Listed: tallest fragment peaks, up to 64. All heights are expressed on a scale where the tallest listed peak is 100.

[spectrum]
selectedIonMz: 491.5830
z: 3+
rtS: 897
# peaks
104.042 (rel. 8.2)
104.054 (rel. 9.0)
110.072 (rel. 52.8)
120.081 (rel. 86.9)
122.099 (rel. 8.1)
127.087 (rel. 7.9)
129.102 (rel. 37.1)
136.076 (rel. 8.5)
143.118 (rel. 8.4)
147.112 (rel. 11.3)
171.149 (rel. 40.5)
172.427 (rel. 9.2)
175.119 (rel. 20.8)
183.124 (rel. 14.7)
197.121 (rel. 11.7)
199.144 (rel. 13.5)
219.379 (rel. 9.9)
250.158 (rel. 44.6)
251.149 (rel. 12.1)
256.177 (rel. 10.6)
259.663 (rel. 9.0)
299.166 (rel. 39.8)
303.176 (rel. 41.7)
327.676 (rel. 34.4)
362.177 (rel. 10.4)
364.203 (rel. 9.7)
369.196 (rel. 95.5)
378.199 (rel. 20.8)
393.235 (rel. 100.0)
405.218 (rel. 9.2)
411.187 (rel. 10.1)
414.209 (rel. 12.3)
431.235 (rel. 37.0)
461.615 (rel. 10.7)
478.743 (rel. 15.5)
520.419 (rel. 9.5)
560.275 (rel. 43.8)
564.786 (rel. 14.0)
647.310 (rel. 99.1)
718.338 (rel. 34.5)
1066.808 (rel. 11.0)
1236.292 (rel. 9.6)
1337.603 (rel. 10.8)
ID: RVHFGGTASEQAGR
Match probability: 0.99
Modifications: none | Elemental formula: C61H97N23O20 | Monoisotopic mass: 1471.7280 Da | Intensity explained: 67% | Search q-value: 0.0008 | Observed mass: 1471.727 Da | Order not shown by the fragments: R1-V2, F4-G5, A12-G13
Explained peaks: 110.072: Imm-H, 120.081: b2-NH3^2, 175.119: y1, 197.121: b3^2, 256.177: b2, 299.166: b5^2, 303.176: y3, 327.676: b6^2, 369.196: b7-H2O^2, 378.199: b7^2, 393.235: b3, 414.209: y4-NH3, 431.235: y4, 560.275: y5, 647.310: y6, 718.338: y7

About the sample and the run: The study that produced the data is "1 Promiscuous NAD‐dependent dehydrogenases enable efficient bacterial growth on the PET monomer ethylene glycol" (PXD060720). The origin of the sample is Paracoccus denitrificans SD1. Experimental condition: material: cells. The peptides come from proteins digested with trypsin. Spectra from Orbitrap Exploris 480, fragmentation method HCD.